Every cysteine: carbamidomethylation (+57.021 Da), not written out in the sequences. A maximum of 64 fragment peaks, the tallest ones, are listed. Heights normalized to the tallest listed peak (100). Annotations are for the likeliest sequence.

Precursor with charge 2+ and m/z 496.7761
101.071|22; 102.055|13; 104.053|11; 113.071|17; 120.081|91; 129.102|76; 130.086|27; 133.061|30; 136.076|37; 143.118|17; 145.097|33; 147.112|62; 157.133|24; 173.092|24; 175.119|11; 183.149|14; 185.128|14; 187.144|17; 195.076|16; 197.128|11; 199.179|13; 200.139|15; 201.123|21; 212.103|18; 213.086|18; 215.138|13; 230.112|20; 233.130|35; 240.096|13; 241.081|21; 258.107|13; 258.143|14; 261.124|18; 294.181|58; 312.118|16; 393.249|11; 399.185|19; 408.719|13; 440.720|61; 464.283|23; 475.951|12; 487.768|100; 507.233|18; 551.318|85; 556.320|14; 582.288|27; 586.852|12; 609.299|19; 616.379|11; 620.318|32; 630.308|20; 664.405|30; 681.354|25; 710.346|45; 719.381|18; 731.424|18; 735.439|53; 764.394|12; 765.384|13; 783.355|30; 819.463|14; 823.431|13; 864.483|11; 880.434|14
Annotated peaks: 147.112 y1 +K; 294.181 y2 +F; 393.249 y3 +V; 464.283 y4 +A; 551.318 y5 +S; 664.405 y6 +L; 735.439 y7 +A; 864.483 y8 +E; 258.107 b2 +QE; 129.102 y1-H2O; 130.086 y1-NH3; 240.096 b2-H2O; 241.081 b2-NH3; 312.118 b3-NH3; 582.288 b6-H2O; 681.354 b7-H2O; 101.071 a1; 230.112 a2; 487.768 precursor-H2O^2; 157.133 internal AL-CO; 185.128 internal AL; 201.123 internal LS; 258.143 internal SAV; 102.055 E immonium; 120.081 F immonium
Plausible peptides:
1) QEALSAVFK - 0.99
PTMs: none
Precursor mass error: +3.8 ppm
Explained intensity: 53%
Bonds covered: 8 of 8
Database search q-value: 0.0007
Neutral mass: 991.538 Da
Order not fixed by the main ion series: none

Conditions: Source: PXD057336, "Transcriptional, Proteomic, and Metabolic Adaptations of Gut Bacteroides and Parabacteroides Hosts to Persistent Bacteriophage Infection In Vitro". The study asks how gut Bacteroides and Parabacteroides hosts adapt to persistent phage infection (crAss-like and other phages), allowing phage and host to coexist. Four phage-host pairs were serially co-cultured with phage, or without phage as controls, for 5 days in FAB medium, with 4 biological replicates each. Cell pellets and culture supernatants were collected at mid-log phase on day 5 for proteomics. Proteins were subjected to digestion with trypsin. Precursors were fragmented using HCD; instrument: Orbitrap Exploris 480.